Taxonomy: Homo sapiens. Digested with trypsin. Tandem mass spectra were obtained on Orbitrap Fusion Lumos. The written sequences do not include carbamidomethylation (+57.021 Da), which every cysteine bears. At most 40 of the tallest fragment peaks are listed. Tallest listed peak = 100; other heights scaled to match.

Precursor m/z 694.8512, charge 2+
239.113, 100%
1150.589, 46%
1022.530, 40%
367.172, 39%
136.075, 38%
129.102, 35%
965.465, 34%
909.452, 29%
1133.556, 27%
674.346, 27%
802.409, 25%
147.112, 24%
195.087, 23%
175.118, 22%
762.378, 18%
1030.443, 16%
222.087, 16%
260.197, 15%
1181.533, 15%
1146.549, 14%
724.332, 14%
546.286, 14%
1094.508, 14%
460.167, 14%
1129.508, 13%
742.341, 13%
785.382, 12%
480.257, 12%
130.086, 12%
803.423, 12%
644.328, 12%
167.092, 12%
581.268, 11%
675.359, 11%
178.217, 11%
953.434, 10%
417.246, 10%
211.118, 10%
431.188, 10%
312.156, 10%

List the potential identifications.
THQLFCQDVLK (confident)

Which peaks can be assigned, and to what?
y1-H2O = 129.102, y1-NH3 = 130.086, y1 = 147.112, a2 = 211.118, b2 = 239.113, y2 = 260.197, b3 = 367.172, b4 = 480.257, y10²⁺ = 644.328, y6 = 762.378, y7 = 909.452, y8 = 1022.530, b8 = 1030.443, b9 = 1129.508, y9-NH3 = 1133.556, y9 = 1150.589
Probable second peptide in the scan: QTSGGPVDASSEYQQELER (3+, m/z 694.32): y1 = 175.118, y3 = 417.246, b5 = 431.188, y4 = 546.286, y5 = 674.346, y6 = 802.409, y7 = 965.465, y8 = 1094.508